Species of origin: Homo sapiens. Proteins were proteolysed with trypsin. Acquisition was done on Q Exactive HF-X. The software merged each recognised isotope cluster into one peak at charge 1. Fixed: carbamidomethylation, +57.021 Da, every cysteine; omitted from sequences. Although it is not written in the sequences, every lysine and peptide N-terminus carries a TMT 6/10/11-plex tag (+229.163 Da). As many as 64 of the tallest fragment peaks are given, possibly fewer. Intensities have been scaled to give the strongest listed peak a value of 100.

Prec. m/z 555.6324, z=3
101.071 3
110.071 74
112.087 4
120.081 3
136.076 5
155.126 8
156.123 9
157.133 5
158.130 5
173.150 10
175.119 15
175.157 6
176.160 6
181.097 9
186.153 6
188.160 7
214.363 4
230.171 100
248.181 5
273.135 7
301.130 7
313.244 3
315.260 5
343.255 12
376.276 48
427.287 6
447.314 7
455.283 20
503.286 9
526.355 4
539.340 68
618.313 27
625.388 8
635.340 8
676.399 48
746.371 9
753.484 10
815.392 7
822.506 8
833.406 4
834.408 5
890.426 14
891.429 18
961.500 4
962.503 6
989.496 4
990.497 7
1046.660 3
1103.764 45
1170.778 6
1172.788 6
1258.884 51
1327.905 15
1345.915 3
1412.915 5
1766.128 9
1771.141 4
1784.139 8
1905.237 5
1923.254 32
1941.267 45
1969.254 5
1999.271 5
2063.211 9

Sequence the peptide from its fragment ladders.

Neutral mass 1663.875 Da (precursor m/z 555.6324, 3+).

y series, reading in from the C-terminus, initial value water plus a proton (19.018):
y1 376.276: +357.258 = K(+229.16)
y2 539.340: +163.064 = Y
y3 676.399: +137.059 = H
From the last y ion to the intact peptide (MH+): 988.48 = an open gap

b series from the N-terminal end, starting value H+ (1.007):
b1 343.255: +342.248 = L/I with the terminal +229.16
b2 503.286: +160.031 = C(+57.02)
b3 618.313: +115.027 = D
b4 746.371: +128.058 = Q
b5 833.406: +87.035 = S
b6 890.426: +57.020 = G
b7 989.496: +99.070 = V
How far from the last b ion to MH+ minus water? 657.38 = an open gap

For the matched peptide, ICDQSGVHYK, the calculated mass is 1663.876 Da. The steps do not tell L from I, so the letters chosen there are not shown by the ladders.

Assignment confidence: 0.99
Identified fragments: 101.07 is Imm-Q; 110.07 is Imm-H; 136.08 is Imm-Y; 230.17 is cleaved tag; 315.26 is a1; 343.26 is b1; 376.28 is y1; 503.29 is b2; 539.34 is y2; 618.31 is b3; 676.40 is y3; 746.37 is b4; 815.39 is b5-18; 833.41 is b5; 890.43 is b6; 961.50 is a7; 989.50 is b7